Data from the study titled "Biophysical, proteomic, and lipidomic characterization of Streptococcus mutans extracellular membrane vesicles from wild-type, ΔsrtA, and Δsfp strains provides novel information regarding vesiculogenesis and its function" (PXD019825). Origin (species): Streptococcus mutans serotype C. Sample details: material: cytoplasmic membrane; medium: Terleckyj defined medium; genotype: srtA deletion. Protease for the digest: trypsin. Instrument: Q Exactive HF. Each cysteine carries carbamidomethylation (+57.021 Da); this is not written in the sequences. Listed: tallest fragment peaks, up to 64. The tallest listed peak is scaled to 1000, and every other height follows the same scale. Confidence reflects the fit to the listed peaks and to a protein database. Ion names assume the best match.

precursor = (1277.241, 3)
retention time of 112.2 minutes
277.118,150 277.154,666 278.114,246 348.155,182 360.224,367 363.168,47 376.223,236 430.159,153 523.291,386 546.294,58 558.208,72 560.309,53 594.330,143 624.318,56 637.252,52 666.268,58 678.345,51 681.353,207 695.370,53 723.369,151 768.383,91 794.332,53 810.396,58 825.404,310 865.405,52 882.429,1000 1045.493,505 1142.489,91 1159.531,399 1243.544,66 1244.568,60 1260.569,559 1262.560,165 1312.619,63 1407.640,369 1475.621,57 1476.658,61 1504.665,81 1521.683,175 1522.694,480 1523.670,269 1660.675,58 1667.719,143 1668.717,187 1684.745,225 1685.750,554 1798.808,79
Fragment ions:
882.429,y9
277.154,b2
1260.569,y12
1045.493,y10
1159.531,y11
523.291,b4
1407.640,y13
360.224,y3
825.404,y8
278.114,int NY
376.223,b3
1684.745,y15
681.353,y6
1668.717,y15-NH3 iso1
348.155,int FEA
1521.683,y14
430.159,int QGED
723.369,b6
277.118,int FE
594.330,y5
1667.719,y15-NH3
768.383,y7
1142.489,y11-NH3
1504.665,y14-NH3
1243.544,y12-NH3
1312.619,b12
810.396,b7
695.370,a6
865.405,y9-NH3
363.168,int NFT
Shortlist:
- YLVFEASTGTENYQGEDQIYNFTNYGGSSAYNVK, very strong
Calculated mass: 3828.7067 Da
Matched intensity: 77%
Bonds covered: 18 of 33
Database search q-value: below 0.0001
Measured neutral mass: 3828.701 Da
Order taken from the database: Y1-L2, E5-A6, T8-N12, Y13-I19, A30-Y31, N32-K34